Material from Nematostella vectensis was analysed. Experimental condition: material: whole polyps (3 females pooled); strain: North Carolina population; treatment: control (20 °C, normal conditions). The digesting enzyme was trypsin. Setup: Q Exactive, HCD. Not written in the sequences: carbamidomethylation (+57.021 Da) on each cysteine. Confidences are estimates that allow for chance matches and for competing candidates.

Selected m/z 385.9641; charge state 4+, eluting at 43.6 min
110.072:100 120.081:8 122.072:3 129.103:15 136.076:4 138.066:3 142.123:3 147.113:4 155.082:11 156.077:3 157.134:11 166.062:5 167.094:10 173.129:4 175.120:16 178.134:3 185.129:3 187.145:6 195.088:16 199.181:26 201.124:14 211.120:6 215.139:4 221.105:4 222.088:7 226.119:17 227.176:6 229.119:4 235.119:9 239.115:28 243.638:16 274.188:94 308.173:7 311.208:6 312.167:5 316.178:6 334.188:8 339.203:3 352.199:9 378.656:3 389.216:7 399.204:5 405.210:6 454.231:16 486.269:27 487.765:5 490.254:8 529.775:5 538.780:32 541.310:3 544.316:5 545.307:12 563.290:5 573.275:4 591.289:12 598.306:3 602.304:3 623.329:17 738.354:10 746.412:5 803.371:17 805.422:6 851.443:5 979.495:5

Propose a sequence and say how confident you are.
ILTHPGALDHPDVR
Assignment confidence: almost certain
Next best: none

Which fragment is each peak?
175.12: y1 | 274.19: y2 | 389.22: y3 | 486.27: y4 | 243.64: y4(2+) | 623.33: y5 | 312.17: y5(2+) | 738.35: y6 | 851.44: y7 | 979.50: y9 | 490.25: y9(2+) | 538.78: y10(2+) | 405.21: y11(3+) | 227.18: b2 | 529.78: y10-H2O(2+) | 598.31: y11-H2O(2+) | 199.18: a2 | 155.08: PG internal | 157.13: AL-CO internal | 185.13: AL internal | 187.15: LT-CO internal | 201.12: LD-CO internal | 211.12: TH-CO internal | 215.14: LT internal | 221.11: TH-H2O internal | 226.12: PGA internal | 229.12: LD internal | 235.12: HP internal | 239.12: TH internal | 334.19: LTH-H2O internal | 339.20: PGAL internal | 352.20: LTH internal | 454.23: PGALD internal | 591.29: PGALDH internal | 110.07: imm(H)

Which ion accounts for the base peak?
The peak at m/z 110.072 is assigned to imm(H), which represents the immonium ion of histidine.

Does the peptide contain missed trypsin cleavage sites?
None.

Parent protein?
Uncharacterized protein (NEMVEDRAFT_v1g115630, A7SEW2), residues 16 to 29.

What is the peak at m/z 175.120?
The ion at m/z 175.120 is y1, corresponding to the last residue (R), charge 1+.